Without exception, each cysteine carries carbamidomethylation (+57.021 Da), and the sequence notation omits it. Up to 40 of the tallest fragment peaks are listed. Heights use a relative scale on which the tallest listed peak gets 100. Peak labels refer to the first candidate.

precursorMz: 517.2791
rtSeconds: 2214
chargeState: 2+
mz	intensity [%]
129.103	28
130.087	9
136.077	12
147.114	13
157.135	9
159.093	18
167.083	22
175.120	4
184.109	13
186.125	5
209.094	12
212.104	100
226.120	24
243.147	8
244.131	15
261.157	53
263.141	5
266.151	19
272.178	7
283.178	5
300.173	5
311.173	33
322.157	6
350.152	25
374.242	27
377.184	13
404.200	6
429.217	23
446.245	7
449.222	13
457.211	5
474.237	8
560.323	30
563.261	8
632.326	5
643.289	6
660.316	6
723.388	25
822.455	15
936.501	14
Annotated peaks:
212.10 b2+
261.16 y2+
311.17 b3+
560.32 y4+
129.10 y1-H2O+
374.24 y3+
723.39 y5+
350.15 int(YW)
159.09 immonium W
244.13 y2-NH3+
822.46 y6+
936.50 y7+
184.11 a2+
147.11 y1+
377.18 int(NVY)
449.22 int(VYW)
136.08 immonium Y
130.09 y1-NH3+
563.26 int(NVYW)
243.15 y2-H2O+
474.24 b4+
272.18 int(WI-CO)
446.25 a4+
643.29 b5-NH3+
322.16 int(YW-CO)
660.32 b5+
457.21 b4-NH3+
283.18 a3+
300.17 int(WI)
263.14 int(VY)
632.33 a5+
Sequence: PNVYWINK (0.99)
Modified residues: none
Elemental formula: C50H72N12O12
Monoisotopic mass: 1032.5393 Da
Mass error: +4.2 ppm
Matched intensity: 81%
Cleavages seen: 7 of 7
Measured neutral mass: 1032.544 Da
Order not shown by the fragments: none

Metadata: Organism of origin: Homo sapiens. Digestion was done with trypsin. Tandem mass spectra were obtained by HCD.